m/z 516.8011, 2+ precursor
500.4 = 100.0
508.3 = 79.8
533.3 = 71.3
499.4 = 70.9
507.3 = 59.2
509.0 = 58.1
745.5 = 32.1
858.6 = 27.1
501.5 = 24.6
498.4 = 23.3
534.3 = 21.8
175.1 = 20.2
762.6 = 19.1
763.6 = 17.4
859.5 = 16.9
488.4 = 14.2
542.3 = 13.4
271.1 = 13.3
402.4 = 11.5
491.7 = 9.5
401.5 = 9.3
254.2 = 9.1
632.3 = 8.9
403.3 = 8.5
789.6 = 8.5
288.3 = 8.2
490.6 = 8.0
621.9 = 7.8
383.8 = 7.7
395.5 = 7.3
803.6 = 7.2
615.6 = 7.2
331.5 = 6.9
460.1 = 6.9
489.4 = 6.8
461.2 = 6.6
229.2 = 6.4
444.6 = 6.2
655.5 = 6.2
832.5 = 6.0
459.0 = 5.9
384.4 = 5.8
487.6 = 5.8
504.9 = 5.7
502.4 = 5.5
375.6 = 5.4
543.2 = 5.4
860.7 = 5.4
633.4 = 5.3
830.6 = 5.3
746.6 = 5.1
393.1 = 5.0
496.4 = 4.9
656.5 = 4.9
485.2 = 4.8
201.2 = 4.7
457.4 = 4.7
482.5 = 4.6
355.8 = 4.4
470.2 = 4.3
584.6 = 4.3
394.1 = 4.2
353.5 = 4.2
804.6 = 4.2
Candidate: NRFDVILR - 99%
Modified residues: none
Formula: C46H77N15O12
Explained intensity: 48%
Bond coverage: 5 of 7
Precursor neutral mass: 1031.588 Da
Peak assignments: 500.4 (y4), 508.3 (prec-H2O 2+), 533.3 (b4), 745.5 (b6), 858.6 (b7), 501.5 (y4 isotope), 534.3 (b4 isotope), 175.1 (y1), 762.6 (y6), 859.5 (b7 isotope), 271.1 (b2), 401.5 (y3), 254.2 (b2-NH3), 632.3 (b5), 288.3 (y2), 746.6 (b6 isotope)

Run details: Organisms in this study: Bathymodiolus thermophilus and Bathymodiolus azoricus. Sample conditions: material: gill tissue. The protein sample was treated with trypsin for digestion. Fragment m/z values are accurate only to about 0.5.